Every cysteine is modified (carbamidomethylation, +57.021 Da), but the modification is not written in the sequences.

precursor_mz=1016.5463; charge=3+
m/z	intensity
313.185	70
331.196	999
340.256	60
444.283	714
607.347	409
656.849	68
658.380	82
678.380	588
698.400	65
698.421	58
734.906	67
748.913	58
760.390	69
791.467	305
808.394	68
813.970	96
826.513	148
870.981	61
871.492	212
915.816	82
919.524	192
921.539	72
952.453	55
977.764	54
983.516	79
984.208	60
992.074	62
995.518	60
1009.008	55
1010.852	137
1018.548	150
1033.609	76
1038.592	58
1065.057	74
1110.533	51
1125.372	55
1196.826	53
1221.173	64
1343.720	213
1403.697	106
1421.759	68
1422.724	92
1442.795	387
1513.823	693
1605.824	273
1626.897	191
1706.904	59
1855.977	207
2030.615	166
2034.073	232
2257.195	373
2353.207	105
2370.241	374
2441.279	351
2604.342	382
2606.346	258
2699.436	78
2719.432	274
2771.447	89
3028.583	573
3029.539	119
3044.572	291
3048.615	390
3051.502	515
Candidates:
1. ILITQEKPSADFVALNDCLQLAYLPSK [almost certain]
Molecular formula: C138H223N33O42S | Theoretical neutral mass: 3046.6049 Da | Precursor mass error: +4.0 ppm | Explained intensity: 61% | Backbone bonds with an ion: 15 of 26 | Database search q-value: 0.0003 | Order not shown by the fragments: T4-E6, P8-F12, C18-L19, P25-K27
Peak labels:
* 331.196 = y3
* 444.283 = y4
* 1513.823 = b14
* 678.380 = y6
* 607.347 = y5
* 1442.795 = b13
* 2604.342 = b23
* 2370.241 = b21
* 2257.195 = b20
* 2441.279 = b22
* 791.467 = y7
* 1605.824 = y14
* 1343.720 = b12
* 1855.977 = b17
* 919.524 = y8
* 1626.897 = b15
* 826.513 = b7
* 1010.852 = parent-NH3³⁺
* 1403.697 = y12-H2O
* 2353.207 = b21-NH3
* 813.970 = b15²⁺
* 2699.436 = b24-H2O
* 1065.057 = b19²⁺
* 313.185 = y3-H2O
* 698.400 = b6
* 870.981 = b16²⁺
* 340.256 = b3
* 748.913 = b14-NH3²⁺

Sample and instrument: The sample was obtained from Mus musculus. Cell lysis, YBX1 immunoprecipitation, SDS-PAGE, in-gel reduction (DTT), alkylation (iodoacetamide) and trypsin digestion, peptide extraction with acetonitrile/formic acid; LC-MS/MS on Q Exactive HF. Conditions of this sample: material: bone marrow myeloma cells; treatment: immunoprecipitation with anti-YBX1 antibody; extract: YBX1 immunoprecipitate, in-gel trypsin digest. The peptides come from proteins digested with trypsin. The fragmentation method was CID, and the measurements were made on Q Exactive HF.